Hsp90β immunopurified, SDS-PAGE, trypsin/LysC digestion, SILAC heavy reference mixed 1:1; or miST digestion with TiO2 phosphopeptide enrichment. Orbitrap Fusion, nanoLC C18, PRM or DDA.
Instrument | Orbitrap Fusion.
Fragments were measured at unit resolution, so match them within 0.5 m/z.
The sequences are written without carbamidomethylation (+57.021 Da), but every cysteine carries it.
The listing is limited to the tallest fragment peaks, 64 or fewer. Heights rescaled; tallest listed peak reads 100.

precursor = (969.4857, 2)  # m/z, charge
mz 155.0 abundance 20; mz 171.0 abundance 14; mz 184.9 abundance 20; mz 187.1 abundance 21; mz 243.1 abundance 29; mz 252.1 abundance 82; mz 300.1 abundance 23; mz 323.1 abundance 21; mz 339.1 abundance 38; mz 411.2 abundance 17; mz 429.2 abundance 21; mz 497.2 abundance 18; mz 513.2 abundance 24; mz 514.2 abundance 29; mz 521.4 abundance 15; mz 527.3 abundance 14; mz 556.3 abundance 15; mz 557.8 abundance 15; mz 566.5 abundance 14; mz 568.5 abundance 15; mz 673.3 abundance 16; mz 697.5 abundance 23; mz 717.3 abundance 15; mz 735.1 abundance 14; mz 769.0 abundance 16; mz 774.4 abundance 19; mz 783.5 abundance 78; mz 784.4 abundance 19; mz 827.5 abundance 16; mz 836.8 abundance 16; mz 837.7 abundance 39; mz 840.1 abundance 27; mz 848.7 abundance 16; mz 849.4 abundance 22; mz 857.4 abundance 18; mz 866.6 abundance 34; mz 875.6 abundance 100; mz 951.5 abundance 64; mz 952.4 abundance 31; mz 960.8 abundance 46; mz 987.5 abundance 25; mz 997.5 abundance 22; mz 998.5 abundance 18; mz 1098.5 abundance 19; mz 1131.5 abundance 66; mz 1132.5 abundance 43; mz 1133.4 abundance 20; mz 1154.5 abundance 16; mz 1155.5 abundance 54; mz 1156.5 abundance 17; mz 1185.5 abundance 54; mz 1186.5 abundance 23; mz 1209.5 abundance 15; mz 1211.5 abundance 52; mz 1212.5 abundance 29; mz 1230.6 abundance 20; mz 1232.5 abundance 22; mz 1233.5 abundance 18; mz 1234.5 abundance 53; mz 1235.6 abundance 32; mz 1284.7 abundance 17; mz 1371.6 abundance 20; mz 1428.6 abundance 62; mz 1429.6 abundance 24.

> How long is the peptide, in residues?
20 residues in total.

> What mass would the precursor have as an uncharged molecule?
The m/z less the proton mass (1.00728), all multiplied by 2, is 1936.957 Da.

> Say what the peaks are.
- 155.0: y1
- 252.1: y2
- 339.1: y3
- 784.4: y8
- 1098.5: y11
- 1185.5: y12
- 1284.7: y13
- 1371.6: y14
- 1428.6: y15
- 783.5: y16 2+
- 875.6: y18 2+
- 1154.5: b12
- 171.0: b2-H2O
- 960.8: p-H2O 2+
- 1186.5: y12 isotope
- 1429.6: y15 isotope

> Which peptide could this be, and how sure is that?
- STPSHGSVSSLNSTGSLSPK(+8) - confident, 99%